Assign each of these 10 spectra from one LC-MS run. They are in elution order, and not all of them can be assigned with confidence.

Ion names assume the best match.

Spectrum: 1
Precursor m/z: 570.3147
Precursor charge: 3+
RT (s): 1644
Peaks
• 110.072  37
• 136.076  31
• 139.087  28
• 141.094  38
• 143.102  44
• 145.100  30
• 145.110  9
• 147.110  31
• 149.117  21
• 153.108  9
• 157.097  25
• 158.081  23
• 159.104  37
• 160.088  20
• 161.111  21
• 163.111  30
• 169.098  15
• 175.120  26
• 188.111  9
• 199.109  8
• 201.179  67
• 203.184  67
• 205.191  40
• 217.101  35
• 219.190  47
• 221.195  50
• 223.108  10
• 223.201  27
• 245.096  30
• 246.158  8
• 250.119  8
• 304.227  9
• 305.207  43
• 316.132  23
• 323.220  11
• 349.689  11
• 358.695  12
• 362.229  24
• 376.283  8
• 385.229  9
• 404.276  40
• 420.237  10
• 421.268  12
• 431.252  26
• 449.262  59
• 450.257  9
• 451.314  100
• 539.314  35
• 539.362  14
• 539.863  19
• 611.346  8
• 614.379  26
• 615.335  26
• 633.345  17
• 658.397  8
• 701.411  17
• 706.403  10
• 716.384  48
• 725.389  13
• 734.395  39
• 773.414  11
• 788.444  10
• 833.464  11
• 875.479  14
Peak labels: 136.076: Imm-Y | 362.229: b1 | 421.268: a2 | 431.252: b2-H2O | 449.262: b2 | 451.314: y1 | 614.379: y2 | 615.335: b4-H2O | 633.345: b4 | 701.411: y3 | 706.403: a5 | 716.384: b5-H2O | 734.395: b5 | 788.444: y4 | 833.464: b6 | 875.479: y5
Likeliest peptide: [iTRAQ8plex]-GSPSTVSSSYK[iTRAQ8plex] as its M+1 isotope - high

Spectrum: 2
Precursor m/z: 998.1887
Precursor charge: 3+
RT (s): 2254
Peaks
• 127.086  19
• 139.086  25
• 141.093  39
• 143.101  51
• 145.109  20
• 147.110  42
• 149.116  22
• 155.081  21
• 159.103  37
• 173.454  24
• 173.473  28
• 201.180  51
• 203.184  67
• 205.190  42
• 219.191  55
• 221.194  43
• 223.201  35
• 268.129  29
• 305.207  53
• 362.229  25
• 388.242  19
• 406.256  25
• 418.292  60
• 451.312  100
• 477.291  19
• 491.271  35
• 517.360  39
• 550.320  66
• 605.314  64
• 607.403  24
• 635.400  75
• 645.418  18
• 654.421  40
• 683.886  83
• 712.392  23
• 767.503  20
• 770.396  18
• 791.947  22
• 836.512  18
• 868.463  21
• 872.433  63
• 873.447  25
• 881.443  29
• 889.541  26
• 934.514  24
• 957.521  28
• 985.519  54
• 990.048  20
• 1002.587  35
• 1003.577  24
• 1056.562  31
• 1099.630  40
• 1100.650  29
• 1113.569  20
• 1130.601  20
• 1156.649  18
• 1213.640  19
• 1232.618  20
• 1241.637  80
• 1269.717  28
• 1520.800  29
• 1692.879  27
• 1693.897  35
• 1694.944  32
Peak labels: 268.129: internal-GPP[Oxidation] | 362.229: b1 | 451.312: y1 | 491.271: b2 | 550.320: y8(2+) | 605.314: b4 | 607.403: y3 | 683.886: y11(2+) | 712.392: y12(2+) | 872.433: b7 | 889.541: y6 | 957.521: a8 | 985.519: b8 | 1002.587: y7 | 1056.562: b9 | 1099.630: y8 | 1113.569: b10 | 1156.649: y9 | 1213.640: a11 | 1241.637: b11 | 1269.717: y10
Likeliest peptide: [iTRAQ8plex]-GEGGPP[Oxidation]GIAGQP[Oxidation]GGTGPP[Oxidation]GPP[Oxidation]GPQGVK[iTRAQ8plex] - medium

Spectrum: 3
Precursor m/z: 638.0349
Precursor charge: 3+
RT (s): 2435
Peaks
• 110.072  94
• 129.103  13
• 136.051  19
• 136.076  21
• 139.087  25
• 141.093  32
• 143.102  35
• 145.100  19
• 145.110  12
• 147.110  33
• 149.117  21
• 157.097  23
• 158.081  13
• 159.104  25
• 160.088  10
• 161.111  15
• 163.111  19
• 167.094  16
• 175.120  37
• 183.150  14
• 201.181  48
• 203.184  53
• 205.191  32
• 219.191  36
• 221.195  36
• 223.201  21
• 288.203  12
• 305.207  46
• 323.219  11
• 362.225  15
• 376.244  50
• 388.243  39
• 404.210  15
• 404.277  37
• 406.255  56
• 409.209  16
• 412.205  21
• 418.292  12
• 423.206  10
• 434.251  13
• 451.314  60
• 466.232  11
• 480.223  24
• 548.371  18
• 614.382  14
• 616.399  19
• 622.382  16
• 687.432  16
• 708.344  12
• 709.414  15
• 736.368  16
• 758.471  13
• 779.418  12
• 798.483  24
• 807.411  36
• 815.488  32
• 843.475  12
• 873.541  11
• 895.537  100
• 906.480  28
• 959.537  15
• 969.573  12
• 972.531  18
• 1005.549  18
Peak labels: 110.072: Imm-H | 175.120: y1 | 288.203: y2 | 406.255: b1 | 616.399: b3 | 687.432: b4 | 758.471: b5 | 798.483: y7-CH4SO | 815.488: b6 | 895.537: y8-CH4SO | 959.537: y8
Likeliest peptide: [iTRAQ8plex]-TPIAAGHPSM[Oxidation]NLLLR as its M+1 isotope - fairly high; or [iTRAQ8plex]-TPIAAGHP[Oxidation]SMNLLLR as its M+1 isotope - very low
The peaks do not settle the modification site.

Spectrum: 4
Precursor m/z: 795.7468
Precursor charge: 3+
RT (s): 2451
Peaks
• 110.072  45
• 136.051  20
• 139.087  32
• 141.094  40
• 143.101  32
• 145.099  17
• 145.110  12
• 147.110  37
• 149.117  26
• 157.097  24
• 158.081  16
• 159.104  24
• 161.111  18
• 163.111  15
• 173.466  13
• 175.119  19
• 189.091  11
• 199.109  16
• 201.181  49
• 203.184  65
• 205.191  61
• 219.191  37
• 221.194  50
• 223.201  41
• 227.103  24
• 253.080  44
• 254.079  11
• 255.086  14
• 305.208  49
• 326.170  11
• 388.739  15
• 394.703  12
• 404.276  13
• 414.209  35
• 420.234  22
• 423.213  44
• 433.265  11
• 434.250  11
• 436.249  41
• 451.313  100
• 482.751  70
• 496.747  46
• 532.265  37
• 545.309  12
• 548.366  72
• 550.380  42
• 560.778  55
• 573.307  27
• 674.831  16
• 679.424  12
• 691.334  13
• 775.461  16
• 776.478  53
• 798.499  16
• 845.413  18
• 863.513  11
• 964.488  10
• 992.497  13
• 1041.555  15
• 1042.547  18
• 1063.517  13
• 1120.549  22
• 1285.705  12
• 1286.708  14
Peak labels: 110.072: Imm-H | 305.208: intact tag | 326.170: internal-PEV | 388.739: y4(2+) | 394.703: b5(2+) | 414.209: b6-H2O(2+) | 423.213: b6(2+) | 436.249: b1 | 451.313: y1 | 496.747: b7(2+) | 532.265: b8(2+) | 545.309: a2 | 550.380: y2 | 560.778: b9(2+) | 573.307: b2 | 674.831: b11(2+) | 679.424: y3 | 776.478: y4 | 845.413: b6 | 863.513: y5 | 964.488: a7 | 992.497: b7 | 1063.517: b8 | 1120.549: b9
Likeliest peptide: [iTRAQ8plex]-MHGGTGFAGIDSSSPEVK[iTRAQ8plex] - high

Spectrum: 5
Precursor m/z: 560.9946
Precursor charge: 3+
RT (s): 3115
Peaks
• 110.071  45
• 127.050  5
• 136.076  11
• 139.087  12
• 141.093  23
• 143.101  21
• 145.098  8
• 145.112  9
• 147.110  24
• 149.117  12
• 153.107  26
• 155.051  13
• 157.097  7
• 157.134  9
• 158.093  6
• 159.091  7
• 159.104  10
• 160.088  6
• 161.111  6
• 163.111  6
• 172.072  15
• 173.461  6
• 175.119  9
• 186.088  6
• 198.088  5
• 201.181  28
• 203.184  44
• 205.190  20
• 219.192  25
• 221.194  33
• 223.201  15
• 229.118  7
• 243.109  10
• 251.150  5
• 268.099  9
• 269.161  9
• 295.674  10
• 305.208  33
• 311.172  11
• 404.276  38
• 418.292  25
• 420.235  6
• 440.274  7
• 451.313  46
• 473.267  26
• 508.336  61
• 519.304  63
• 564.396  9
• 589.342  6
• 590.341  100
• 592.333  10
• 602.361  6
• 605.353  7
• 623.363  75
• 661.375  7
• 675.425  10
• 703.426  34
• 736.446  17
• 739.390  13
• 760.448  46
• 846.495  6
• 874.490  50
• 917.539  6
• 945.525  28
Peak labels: 158.093: internal-NA-CO | 172.072: internal-GN | 186.088: internal-NA | 229.118: internal-ID | 243.109: internal-GNA | 404.276: b1 | 451.313: y1 | 508.336: y2 | 519.304: b2 | 590.341: b3 | 605.353: y3-H2O | 623.363: y3 | 675.425: a4 | 703.426: b4 | 736.446: y4 | 760.448: b5 | 846.495: a6 | 874.490: b6 | 945.525: b7
Likeliest peptide: [iTRAQ8plex]-VDALGNAIDGK[iTRAQ8plex] - high

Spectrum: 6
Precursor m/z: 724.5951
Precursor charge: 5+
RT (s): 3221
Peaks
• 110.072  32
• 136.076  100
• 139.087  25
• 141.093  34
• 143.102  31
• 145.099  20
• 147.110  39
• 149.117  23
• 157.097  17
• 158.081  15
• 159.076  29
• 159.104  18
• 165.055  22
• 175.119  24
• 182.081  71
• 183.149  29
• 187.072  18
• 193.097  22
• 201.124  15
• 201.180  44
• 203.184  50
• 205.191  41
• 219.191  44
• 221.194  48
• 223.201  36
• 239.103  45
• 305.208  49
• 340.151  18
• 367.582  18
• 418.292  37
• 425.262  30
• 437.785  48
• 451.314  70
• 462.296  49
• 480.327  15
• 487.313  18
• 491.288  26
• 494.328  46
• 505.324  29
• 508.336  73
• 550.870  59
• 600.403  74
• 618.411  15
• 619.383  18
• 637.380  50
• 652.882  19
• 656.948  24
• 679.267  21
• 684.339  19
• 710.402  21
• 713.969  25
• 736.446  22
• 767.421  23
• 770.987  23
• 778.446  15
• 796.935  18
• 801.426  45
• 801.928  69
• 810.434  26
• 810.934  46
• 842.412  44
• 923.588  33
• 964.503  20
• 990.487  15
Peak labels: 110.072: Imm-H | 136.076: Imm-Y | 367.582: b4(3+) | 437.785: b2(2+) | 451.314: y1 | 494.328: b3(2+) | 508.336: y2 | 550.870: b4(2+) | 600.403: b5(2+) | 637.380: y3 | 656.948: b6(2+) | 713.969: b7(2+) | 736.446: y4 | 770.987: b8(2+)
Likeliest peptide: [iTRAQ8plex]-K[iTRAQ8plex]HILVINNSQFDDEGVYTAEVEGK[iTRAQ8plex] as its M+1 isotope - fairly high

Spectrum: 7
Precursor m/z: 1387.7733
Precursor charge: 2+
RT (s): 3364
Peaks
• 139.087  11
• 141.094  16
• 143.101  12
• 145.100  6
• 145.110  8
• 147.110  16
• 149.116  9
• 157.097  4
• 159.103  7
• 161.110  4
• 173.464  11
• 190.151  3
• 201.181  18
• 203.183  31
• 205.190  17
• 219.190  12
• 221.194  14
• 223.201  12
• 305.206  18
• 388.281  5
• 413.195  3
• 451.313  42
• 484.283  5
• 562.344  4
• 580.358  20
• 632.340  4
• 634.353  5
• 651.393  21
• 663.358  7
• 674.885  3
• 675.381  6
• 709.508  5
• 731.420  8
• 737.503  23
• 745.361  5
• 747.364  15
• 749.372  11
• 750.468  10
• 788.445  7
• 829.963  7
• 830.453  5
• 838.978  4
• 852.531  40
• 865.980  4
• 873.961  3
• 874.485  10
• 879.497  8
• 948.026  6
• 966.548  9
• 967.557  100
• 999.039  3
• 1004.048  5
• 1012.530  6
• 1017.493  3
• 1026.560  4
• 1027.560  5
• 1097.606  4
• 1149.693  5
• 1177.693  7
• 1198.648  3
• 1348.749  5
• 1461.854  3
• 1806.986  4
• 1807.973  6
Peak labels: 451.313: y1 | 562.344: y2-H2O | 580.358: y2 | 634.353: y3-NH3 | 651.393: y3 | 709.508: a1 | 731.420: b8(2+) | 737.503: b1 | 750.468: y4 | 788.445: b9(2+) | 829.963: b10-H2O(2+) | 830.453: b10-NH3(2+) | 838.978: b10(2+) | 852.531: b2 | 865.980: b11-NH3(2+) | 874.485: b11(2+) | 879.497: y5 | 948.026: b12(2+) | 967.557: b3 | 1012.530: b13(2+) | 1026.560: y6 | 1027.560: y6 isotope | 1097.606: y7 | 1149.693: a5 | 1177.693: b5 | 1198.648: y8 | 1348.749: b7 | 1461.854: b8 | 1806.986: y14
Likeliest peptide: [iTRAQ8plex]-K[iTRAQ8plex]DDPIGNLNTAFEVAEK[iTRAQ8plex] as its M+1 isotope - high

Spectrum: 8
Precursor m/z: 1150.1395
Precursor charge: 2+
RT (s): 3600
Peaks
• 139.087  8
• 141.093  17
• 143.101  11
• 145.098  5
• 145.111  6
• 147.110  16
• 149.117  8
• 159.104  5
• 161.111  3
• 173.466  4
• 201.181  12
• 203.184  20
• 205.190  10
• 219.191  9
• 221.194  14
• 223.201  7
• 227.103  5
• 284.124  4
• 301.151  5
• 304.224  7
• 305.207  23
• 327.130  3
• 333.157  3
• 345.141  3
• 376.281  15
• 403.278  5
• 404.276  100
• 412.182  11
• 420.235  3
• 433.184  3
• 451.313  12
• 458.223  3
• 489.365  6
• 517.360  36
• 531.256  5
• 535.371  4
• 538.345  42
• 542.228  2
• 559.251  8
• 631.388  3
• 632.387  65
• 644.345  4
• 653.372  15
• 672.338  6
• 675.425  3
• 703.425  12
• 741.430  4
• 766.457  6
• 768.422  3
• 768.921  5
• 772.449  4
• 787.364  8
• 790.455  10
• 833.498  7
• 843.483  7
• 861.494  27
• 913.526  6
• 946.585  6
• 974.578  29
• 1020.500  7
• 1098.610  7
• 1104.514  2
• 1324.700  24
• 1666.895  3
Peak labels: 227.103: internal-PE | 284.124: internal-PEG | 345.141: internal-N[Deamidated]ASA | 376.281: a1 | 404.276: b1 | 412.182: internal-PEGQ | 451.313: y1 | 489.365: a2 | 517.360: b2 | 538.345: y2 | 559.251: internal-PEGQF | 632.387: b3 | 653.372: y3 | 703.425: b4 | 766.457: y4 | 772.449: b5-H2O | 790.455: b5 | 833.498: a6 | 843.483: b6-H2O | 861.494: b6 | 913.526: y5 | 946.585: a7 | 974.578: b7 | 1098.610: y7 | 1324.700: y9 | 1666.895: y13
Likeliest peptide: [iTRAQ8plex]-VLN[Deamidated]ASAIPEGQFIDSK[iTRAQ8plex] as its M+1 isotope - fairly high

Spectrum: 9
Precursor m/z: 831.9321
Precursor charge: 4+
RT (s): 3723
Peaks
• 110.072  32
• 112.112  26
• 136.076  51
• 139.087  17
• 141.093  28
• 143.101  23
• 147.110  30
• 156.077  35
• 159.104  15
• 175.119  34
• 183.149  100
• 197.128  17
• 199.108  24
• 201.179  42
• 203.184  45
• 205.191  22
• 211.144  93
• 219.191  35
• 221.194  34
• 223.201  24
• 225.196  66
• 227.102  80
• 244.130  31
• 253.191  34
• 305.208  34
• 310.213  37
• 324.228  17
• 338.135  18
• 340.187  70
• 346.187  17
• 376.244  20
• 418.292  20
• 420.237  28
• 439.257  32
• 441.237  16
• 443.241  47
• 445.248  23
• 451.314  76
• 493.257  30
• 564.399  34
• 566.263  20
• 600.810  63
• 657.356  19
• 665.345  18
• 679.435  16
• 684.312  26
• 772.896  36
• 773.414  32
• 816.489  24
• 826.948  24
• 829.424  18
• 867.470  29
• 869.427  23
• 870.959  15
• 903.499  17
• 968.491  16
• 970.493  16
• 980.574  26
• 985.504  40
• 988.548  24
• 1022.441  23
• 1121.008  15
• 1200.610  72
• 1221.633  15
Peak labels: 110.072: Imm-H | 136.076: Imm-Y | 310.213: internal-IVP | 324.228: internal-ILP | 340.187: internal-PEI | 439.257: internal-PIVE | 451.314: y1 | 564.399: y2 | 600.810: y8(2+) | 657.356: y9(2+) | 679.435: y3 | 773.414: y25(4+) | 816.489: y4 | 826.948: y12(2+) | 988.548: y6 | 1022.441: b9 | 1200.610: y8
Likeliest peptide: YASIC[Carbamidomethyl]QQNGIVPIVEPEILPDGDHDLK[iTRAQ8plex] - fairly high

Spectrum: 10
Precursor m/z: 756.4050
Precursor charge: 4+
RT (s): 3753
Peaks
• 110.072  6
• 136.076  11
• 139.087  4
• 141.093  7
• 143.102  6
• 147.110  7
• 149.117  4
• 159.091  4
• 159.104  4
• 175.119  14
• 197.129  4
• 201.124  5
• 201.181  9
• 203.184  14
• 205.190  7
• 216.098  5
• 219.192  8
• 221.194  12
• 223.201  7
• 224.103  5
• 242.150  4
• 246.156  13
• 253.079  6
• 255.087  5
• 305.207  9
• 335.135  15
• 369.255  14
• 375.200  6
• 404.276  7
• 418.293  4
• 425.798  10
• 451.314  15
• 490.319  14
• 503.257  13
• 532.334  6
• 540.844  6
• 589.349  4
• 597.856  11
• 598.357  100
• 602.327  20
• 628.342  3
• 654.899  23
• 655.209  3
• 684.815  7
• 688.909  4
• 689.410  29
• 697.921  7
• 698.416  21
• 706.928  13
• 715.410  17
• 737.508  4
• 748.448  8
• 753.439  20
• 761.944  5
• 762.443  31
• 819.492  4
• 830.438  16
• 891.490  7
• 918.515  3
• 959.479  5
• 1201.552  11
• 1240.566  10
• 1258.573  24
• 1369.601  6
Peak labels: 175.119: y1 | 201.124: internal-IS | 216.098: internal-SQ | 242.150: internal-QI | 246.156: y2 | 369.255: b1(2+) | 375.200: y3 | 425.798: b2(2+) | 490.319: b3(2+) | 503.257: y4 | 532.334: b4-NH3(2+) | 540.844: b4(2+) | 589.349: b5-H2O(2+) | 598.357: b5(2+) | 602.327: y5 | 654.899: b6(2+) | 684.815: y12-H2O(2+) | 689.410: b7-H2O(2+) | 698.416: b7(2+) | 715.410: y6 | 737.508: b1 | 753.439: b8-H2O(2+) | 762.443: b8(2+) | 830.438: y7 | 959.479: y8 | 1201.552: y10 | 1240.566: y11-H2O | 1258.573: y11 | 1369.601: y12-NH3
Likeliest peptide: [iTRAQ8plex]-K[iTRAQ8plex]LETDISQIQGE[Dehydrated]MEDIVQEAR - fairly high

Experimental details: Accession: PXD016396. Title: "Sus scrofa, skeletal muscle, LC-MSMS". The sample was taken from Sus scrofa domesticus. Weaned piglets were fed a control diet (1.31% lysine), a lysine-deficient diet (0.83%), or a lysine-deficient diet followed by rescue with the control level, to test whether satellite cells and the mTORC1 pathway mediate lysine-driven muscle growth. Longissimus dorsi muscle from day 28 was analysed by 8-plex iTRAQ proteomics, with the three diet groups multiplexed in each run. Experimental condition: run type: fraction series; strain: Duroc x Landrace x Large White crossbred; material: longissimus dorsi skeletal muscle; multiplexed diets: control (1.31% lysine), lysine deficiency (0.83% lysine), lysine rescue, pooled reference; fraction: 12. Peptides were produced with trypsin as the protease. Which instrument and fragmentation? Orbitrap Fusion and HCD.